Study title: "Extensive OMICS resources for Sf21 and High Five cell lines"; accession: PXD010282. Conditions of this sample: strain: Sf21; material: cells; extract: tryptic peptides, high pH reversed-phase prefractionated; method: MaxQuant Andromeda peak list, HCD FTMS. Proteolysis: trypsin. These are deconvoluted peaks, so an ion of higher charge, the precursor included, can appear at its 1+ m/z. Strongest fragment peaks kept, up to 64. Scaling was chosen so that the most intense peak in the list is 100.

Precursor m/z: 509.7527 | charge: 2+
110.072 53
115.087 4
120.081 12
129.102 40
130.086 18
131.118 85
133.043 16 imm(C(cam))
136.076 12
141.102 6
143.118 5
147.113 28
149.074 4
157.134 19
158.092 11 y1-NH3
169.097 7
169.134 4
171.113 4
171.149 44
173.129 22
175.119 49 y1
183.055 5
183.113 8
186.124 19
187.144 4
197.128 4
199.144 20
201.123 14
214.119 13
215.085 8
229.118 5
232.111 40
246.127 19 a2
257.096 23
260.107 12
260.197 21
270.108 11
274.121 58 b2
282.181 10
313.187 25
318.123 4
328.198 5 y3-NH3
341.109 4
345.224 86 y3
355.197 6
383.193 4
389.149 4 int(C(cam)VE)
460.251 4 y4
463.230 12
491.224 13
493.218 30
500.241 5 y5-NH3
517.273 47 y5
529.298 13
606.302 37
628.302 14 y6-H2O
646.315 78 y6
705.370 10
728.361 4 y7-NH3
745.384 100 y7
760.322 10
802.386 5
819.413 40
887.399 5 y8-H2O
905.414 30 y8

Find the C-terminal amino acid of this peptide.
Arginine (R).

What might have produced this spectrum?
LC(cam)VEGDGLR
Reliability: 0.99
Competing matches: -

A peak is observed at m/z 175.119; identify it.
m/z: 175.119 | Ion: y1 | Description: the last residue (R), charge 1+

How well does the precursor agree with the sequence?
The computed m/z is 509.7529; the error is therefore -0.5 ppm.